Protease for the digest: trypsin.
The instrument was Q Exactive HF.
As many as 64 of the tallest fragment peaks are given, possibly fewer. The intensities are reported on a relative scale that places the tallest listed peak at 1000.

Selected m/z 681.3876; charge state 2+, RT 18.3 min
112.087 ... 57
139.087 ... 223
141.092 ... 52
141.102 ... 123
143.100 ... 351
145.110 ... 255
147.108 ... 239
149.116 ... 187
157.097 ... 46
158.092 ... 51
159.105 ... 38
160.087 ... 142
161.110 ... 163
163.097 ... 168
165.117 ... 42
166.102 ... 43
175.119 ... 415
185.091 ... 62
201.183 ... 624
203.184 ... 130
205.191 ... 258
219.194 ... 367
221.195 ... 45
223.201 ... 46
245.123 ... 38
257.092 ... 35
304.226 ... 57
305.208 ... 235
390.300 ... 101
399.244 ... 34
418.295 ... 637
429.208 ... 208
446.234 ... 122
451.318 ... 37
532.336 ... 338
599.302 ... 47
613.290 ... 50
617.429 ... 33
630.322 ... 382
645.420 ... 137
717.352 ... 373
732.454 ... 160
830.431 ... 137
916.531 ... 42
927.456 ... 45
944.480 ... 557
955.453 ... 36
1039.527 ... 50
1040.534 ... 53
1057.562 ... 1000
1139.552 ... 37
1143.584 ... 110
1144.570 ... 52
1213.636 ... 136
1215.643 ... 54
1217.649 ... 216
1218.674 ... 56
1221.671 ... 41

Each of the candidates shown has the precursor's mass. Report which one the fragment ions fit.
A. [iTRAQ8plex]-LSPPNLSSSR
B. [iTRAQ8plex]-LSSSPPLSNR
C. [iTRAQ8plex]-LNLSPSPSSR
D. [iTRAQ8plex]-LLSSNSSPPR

Pick C, [iTRAQ8plex]-LNLSPSPSSR.

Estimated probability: 99%
Fragment matches:
  418.295 b1
  944.480 y9
  175.119 y1
  630.322 y6
  717.352 y7
  532.336 b2
  429.208 y4-17
  732.454 b4
  645.420 b3
  830.431 y8
  446.234 y4
  390.300 a1
  112.087 immonium R-17
  158.092 y1-17
  613.290 y6-17
  927.456 y9-17
  916.531 b6
  245.123 y2-17
  617.429 a3